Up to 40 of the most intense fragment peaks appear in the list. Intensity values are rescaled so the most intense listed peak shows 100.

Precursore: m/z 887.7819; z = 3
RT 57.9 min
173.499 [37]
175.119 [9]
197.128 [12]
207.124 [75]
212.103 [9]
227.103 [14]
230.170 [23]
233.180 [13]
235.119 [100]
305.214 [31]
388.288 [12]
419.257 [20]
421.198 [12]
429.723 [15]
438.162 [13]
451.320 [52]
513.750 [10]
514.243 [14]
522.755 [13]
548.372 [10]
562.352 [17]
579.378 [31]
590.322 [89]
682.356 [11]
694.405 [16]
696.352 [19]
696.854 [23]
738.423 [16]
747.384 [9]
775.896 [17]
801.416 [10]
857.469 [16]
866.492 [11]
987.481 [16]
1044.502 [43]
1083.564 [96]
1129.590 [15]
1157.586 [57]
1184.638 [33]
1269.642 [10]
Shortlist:
1. (tmtpro)-NGNPNGEGLPHWPEYDQK(tmtpro) via the M+1 peak (highly likely)
Modifications: a TMTpro tag on the N-terminus and a TMTpro tag on K18
Elemental formula: C106[13C]14H176N28[15N]4O36
Explained intensity: 73%
Backbone bonds with an ion: 12 of 17
Observed mass: 2660.324 Da (M+1 peak)
Residues the ladder does not order: G2-N3, P4-N5, G6-E7, P10-H11, P13-E14
Peak labels: 207.124 int PH-CO, 212.103 int NP, 227.103 int PE, 235.119 int PH, 305.214 whole tag, 419.257 b1, 421.198 int PHW, 451.320 y1, 562.352 y2-NH3, 579.378 y2, 590.322 b3, 694.405 y3, 696.352 b11++, 696.854 b11++ iso1, 801.416 b5, 857.469 y4, 987.481 b7, 1044.502 b8, 1083.564 y6, 1129.590 a9, 1157.586 b9, 1269.642 y7

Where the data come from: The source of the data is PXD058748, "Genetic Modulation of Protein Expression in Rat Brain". Species sampled: Rattus norvegicus. The sample: material: whole brain. Digest: trypsin. Instrument and fragmentation method: Orbitrap Fusion, HCD.